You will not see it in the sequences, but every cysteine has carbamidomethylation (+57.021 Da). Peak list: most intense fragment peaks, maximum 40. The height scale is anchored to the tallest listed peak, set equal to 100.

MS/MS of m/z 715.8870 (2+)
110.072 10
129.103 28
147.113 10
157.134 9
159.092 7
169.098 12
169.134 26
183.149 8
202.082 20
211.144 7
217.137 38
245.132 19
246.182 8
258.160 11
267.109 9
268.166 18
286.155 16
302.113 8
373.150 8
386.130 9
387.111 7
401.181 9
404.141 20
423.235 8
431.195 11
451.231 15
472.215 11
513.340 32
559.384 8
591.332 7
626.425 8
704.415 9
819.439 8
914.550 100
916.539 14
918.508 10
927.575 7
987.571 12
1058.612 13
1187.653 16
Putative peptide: SNSDIPILMLTAR 0.90
Theoretical neutral mass: 1429.7599 Da
Precursor error: -0.3 ppm
Matched intensity: 28%
Observed mass: 1429.759 Da
Assignments:
mz,ion
202.082,b2
386.130,b4-H2O
387.111,b4-NH3
404.141,b4
591.332,y5
704.415,y6
914.550,y8
Probable second peptide in the scan: LMEAADEISLVLK/2 at m/z 716.39, with y1 147.113, b2 245.132, y5 559.384, y8 916.539, y9 987.571, y10 1058.612, y11 1187.653

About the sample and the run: Organism(s): Moorella thermoacetica ATCC 39073. Experimental condition: strain: ATCC 39073. enzyme=trypsin. Fragmentation by HCD; spectra measured on Orbitrap Fusion Lumos.